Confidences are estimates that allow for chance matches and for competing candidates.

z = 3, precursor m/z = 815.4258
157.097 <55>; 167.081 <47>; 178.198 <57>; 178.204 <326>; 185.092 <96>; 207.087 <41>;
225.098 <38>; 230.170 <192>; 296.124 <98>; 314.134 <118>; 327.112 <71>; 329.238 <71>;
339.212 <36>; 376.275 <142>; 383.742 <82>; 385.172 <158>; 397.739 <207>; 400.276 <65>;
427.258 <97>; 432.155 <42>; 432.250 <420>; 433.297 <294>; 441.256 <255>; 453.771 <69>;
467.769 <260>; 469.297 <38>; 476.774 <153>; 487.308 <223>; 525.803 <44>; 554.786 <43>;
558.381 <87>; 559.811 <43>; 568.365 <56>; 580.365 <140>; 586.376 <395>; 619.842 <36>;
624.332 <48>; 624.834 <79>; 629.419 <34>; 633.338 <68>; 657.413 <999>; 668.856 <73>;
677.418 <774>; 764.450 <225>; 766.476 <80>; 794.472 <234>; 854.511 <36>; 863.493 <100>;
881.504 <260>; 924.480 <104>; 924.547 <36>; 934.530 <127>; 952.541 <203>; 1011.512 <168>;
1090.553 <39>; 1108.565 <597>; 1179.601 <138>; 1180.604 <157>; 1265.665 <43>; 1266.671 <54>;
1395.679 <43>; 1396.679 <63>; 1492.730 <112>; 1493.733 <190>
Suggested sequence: (tmt)-VASVAHSAPSEAPSC(cam)SPFGK(tmt)
Estimated probability: 0.99
Modified residues: a TMT 6/10/11-plex tag on the N-terminus, carbamidomethylation on C15 and a TMT 6/10/11-plex tag on K20; Calculated mass: 2443.2571 Da; Precursor error: -0.6 ppm; Intensity explained: 91%; Bond coverage: 18 of 19; Organism: Mus musculus; Order not fixed by the main ion series: S10-E11
Annotated peaks: 657.413 (b5) | 677.418 (y4) | 1108.565 (y8) | 432.250 (b7-18^2) | 586.376 (b4) | 433.297 (y2) | 467.769 (b8-18^2) | 881.504 (b7) | 441.256 (b7^2) | 794.472 (b6) | 764.450 (y5) | 487.308 (b3) | 397.739 (b6^2) | 952.541 (b8) | 230.170 (cleaved tag) | 1493.733 (y12 M+1) | 1011.512 (y7) | 385.172 (APSE internal) | 1180.604 (y9 M+1) | 476.774 (b8^2) | 376.275 (y1) | 580.365 (y3) | 1179.601 (y9) | 934.530 (b8-18) | 314.134 (PSE internal) | 1492.730 (y12) | 924.480 (y6) | 863.493 (b7-18) | 296.124 (PSE-18 internal) | 185.092 (PS internal) | 558.381 (a4) | 766.476 (a6) | 668.856 (b12^2) | 329.238 (b1) | 633.338 (b11^2) | 400.276 (b2) | 1396.679 (y11 M+1) | 568.365 (b4-18) | 157.097 (PS-28 internal) | 1266.671 (b11 M+1) | 624.332 (b11-18^2) | 167.081 (PS-18 internal) | 1265.665 (b11) | 554.786 (y8^2) | 1395.679 (y11) | 559.811 (b10-18^2) | 432.155 (PSC(cam)S internal) | 207.087 (HS-18 internal) | 1090.553 (y8-18) | 469.297 (b3-18) | 225.098 (HS internal) | 924.547 (a8) | 339.212 (y4^2) | 629.419 (a5)

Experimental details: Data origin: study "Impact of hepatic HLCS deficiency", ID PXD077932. Species of origin: Mus musculus. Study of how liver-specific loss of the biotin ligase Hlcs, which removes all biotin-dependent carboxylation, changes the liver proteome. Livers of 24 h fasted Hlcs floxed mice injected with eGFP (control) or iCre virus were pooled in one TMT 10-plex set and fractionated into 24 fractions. The sample: run type: fraction series; material: liver; genotype: Hlcs floxed; time: 24 h fasted; tmt mix: eGFP-injected control and iCre-injected Hlcs liver knockout; fraction: 7. Proteins were proteolysed with trypsin. Acquisition details: instrument Orbitrap Fusion Lumos, fragmentation HCD.